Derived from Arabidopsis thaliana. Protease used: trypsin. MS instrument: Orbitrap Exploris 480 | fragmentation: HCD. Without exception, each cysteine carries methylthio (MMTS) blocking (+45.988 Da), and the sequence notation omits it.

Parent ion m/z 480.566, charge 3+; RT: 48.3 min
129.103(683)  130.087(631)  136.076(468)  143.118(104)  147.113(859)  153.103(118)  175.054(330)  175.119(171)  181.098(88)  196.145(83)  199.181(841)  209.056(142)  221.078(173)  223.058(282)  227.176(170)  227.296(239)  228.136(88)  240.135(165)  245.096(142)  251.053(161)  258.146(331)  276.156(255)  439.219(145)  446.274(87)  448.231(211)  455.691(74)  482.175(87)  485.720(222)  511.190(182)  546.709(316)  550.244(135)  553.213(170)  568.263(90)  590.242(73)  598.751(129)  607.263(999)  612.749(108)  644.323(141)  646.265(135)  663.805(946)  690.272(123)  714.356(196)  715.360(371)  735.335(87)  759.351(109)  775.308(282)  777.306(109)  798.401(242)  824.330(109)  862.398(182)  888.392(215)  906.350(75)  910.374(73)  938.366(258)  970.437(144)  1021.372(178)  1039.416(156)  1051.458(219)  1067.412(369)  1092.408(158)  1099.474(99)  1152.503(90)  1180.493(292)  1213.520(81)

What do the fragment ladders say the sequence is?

Precursor at m/z 480.566 and 3+, hence neutral mass 1438.676 Da.

Stepping through the y ions from the C-terminus, beginning from water plus a proton (19.018):
y1 147.113: +128.095 = K
y2 276.156: +129.043 = E
y3 439.219: +163.063 = Y
y4 568.263: +129.044 = a gap consistent with E
y? 970.437: +402.174 = residues left unassigned
y? 1099.474: +129.037 = E
y? 1213.520: +114.046 = N
Remaining mass between the last y ion and MH+: 226.16 = a gap consistent with L/I + L/I

From these steps alone: {226.16}NE{402.174}{129.044}YEK.

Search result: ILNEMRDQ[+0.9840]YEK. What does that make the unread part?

IL weighs 226.168, for the gap of 226.16.
MRD weighs 402.169, for the gap of 402.174.
Q[+0.9840] weighs 129.043, for the gap of 129.044.
Whole peptide: calculated 1438.676 Da, measured 1438.676.

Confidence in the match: almost certain, 99%
Annotation: 147.113 [y1]; 276.156 [y2]; 439.219 [y3]; 568.263 [y4]; 970.437 [y7]; 485.720 [y7 2+]; 1099.474 [y8]; 550.244 [y8 2+]; 1213.520 [y9]; 607.263 [y9 2+]; 663.805 [y10 2+]; 227.176 [b2]; 129.103 [y1-H2O]; 130.087 [y1-NH3]; 258.146 [y2-H2O]; 598.751 [y9-NH3 2+]; 199.181 [a2]; 228.136 [internal LN]; 136.076 [Imm-Y]